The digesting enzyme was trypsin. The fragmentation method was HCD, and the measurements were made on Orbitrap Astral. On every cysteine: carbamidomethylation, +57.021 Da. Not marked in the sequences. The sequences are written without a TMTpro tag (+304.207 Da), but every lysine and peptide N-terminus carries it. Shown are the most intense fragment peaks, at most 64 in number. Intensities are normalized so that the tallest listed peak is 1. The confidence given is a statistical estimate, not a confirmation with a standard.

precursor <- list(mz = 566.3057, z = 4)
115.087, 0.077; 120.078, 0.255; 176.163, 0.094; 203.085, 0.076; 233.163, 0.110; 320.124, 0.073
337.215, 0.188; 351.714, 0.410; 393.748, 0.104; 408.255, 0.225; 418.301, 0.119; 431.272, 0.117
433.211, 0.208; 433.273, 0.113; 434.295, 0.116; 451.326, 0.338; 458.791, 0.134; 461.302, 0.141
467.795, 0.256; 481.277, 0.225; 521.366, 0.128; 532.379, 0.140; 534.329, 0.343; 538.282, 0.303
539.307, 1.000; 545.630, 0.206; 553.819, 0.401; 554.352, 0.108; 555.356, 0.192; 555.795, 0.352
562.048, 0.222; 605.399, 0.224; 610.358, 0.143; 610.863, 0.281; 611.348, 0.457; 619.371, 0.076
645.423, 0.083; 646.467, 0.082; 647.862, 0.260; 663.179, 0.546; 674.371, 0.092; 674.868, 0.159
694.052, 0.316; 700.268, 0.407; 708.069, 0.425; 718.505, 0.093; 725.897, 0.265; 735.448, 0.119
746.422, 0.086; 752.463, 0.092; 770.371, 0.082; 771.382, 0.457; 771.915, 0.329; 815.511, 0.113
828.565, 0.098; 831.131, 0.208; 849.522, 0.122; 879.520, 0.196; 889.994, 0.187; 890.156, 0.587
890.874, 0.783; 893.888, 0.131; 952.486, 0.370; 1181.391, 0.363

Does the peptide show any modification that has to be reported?
Negative.

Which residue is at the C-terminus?
K, that is, lysine.

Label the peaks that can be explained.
{"y1": 451.326, "y2": 611.348, "y3": 771.382, "b2": 555.356, "b3²⁺": 351.714, "b4": 815.511, "b4²⁺": 408.255, "b6²⁺": 539.307, "b10²⁺": 746.422, "y1-NH3": 434.295, "p-NH3⁴⁺": 562.048, "int(FDG)": 320.124, "int(LFDG)": 433.211, "immonium F": 120.078}

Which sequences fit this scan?
HIFLFDGLMICCK (99%)

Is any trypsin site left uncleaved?
Zero.

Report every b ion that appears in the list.
b2, b3, b4, b6 and b10.